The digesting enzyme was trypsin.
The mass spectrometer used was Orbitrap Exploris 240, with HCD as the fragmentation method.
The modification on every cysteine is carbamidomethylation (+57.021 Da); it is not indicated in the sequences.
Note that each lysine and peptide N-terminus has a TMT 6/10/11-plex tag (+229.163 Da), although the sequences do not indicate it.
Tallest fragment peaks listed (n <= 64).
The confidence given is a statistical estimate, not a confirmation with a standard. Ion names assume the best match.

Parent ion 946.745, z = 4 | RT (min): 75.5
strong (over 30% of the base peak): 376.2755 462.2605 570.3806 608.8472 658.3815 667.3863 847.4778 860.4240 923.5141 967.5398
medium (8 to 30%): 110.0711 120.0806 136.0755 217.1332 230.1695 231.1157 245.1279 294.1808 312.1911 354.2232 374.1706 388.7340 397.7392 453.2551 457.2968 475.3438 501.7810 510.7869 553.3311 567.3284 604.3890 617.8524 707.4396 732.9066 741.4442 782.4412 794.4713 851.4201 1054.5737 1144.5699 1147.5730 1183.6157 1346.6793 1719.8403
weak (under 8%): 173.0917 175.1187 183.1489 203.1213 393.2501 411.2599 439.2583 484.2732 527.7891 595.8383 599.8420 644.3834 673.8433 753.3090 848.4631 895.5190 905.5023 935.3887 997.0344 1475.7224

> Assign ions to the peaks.
y1 +K at 376.2755, y2 +V at 475.3438, y3 +E at 604.3890, y4 +H at 741.4442, y6 +PE at 967.5398, y6++ at 484.2732, y7 +S at 1054.5737, y7++ at 527.7891, y8 +E at 1183.6157, y9 +Y at 1346.6793, y9++ at 673.8433, y10 +E at 1475.7224, y12 +PF at 1719.8403, y12++ at 860.4240, b3 +GAV at 457.2968, b4 +L at 570.3806, b5 +H at 707.4396, b5++ at 354.2232, b6 +S at 794.4713, b6++ at 397.7392, b7 +E at 923.5141, b7++ at 462.2605, b8++ +P at 510.7869, b9++ +L at 567.3284, b10++ +T at 617.8524, b11++ +V at 667.3863, b12++ +M at 732.9066, b13++ +V at 782.4412, y3-NH3++ at 294.1808, y12-H2O++ at 851.4201, b6-H2O++ at 388.7340, b7-H2O at 905.5023, b7-H2O++ at 453.2551, b8-H2O++ at 501.7810, b10-H2O++ at 608.8472, b11-H2O++ at 658.3815, a7 at 895.5190, internal TA at 173.0917, internal VM-CO at 203.1213, internal PF-CO at 217.1332, internal VM at 231.1157, internal PF at 245.1279, internal PLT at 312.1911, internal PFE at 374.1706, internal PLTV at 411.2599, internal PFEYES at 753.3090, imm(H) at 110.0711, imm(F) at 120.0806, imm(Y) at 136.0755, intact tag at 230.1695

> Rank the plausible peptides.
- GAVLHSEPLTVMVLTATDPFEYESPEHEVK, probability 0.99

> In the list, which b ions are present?
b3, b4, b5, b6, b7, b8, b9, b10, b11, b12 and b13.

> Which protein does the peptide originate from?
Myeloid cell nuclear differentiation antigen-like protein (Mndal, D0QMC3), residues 307 to 336; the same sequence is also encoded elsewhere (other genes: 3).

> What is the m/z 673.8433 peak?
Peak m/z 673.8433 -> y9++: the last 9 residues (YESPEHEVK), charge 2+.

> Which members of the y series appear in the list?
y1, y2, y3, y4, y6, y7, y8, y9, y10 and y12.